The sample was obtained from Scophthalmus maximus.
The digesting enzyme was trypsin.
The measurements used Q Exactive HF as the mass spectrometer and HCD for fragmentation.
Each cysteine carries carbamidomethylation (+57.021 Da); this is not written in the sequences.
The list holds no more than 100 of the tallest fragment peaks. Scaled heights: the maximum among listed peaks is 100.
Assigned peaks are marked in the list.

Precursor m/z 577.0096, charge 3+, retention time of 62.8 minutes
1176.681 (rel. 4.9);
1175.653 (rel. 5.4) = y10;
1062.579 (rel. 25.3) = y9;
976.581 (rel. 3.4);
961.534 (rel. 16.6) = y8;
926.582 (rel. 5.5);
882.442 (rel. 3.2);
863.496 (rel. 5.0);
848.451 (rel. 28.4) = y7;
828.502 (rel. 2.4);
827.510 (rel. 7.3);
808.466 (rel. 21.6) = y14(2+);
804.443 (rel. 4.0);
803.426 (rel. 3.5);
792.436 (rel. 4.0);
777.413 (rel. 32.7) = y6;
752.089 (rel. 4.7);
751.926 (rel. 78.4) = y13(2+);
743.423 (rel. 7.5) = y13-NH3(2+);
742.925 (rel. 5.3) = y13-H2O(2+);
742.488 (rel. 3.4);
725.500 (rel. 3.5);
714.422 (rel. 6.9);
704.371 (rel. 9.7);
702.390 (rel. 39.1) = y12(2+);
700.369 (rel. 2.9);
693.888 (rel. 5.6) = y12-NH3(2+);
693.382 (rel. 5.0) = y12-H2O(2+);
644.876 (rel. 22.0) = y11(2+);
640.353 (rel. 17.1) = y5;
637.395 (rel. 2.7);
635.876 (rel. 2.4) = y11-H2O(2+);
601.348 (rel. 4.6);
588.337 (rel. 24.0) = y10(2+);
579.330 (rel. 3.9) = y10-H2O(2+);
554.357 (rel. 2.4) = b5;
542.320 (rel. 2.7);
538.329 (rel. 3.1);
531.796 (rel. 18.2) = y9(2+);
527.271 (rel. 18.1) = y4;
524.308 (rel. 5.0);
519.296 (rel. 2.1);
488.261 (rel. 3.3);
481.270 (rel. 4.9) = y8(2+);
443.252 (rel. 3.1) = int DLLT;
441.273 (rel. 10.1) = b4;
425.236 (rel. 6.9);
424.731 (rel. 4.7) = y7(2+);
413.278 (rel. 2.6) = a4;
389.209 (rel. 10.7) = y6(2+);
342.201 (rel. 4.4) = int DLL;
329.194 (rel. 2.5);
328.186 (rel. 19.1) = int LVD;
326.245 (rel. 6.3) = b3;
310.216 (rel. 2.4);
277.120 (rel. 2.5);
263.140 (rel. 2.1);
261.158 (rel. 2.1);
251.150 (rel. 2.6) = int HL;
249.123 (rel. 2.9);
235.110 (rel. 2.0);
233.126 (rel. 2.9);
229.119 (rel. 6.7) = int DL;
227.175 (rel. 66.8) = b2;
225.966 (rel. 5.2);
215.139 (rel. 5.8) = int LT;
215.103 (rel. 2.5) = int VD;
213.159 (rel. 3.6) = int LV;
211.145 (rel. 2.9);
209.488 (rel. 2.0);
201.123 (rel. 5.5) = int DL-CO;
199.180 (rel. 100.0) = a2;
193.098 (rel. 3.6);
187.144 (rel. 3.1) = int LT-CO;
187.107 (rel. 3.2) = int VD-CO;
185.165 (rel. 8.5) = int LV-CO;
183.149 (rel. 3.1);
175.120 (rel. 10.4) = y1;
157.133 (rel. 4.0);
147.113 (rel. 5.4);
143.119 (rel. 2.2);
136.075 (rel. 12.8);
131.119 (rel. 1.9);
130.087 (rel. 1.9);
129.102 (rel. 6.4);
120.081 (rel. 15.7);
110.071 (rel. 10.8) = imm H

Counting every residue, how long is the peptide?
It contains 15 residues.

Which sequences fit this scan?
  ILVDLLTLAHLHTNR: almost certain, 99%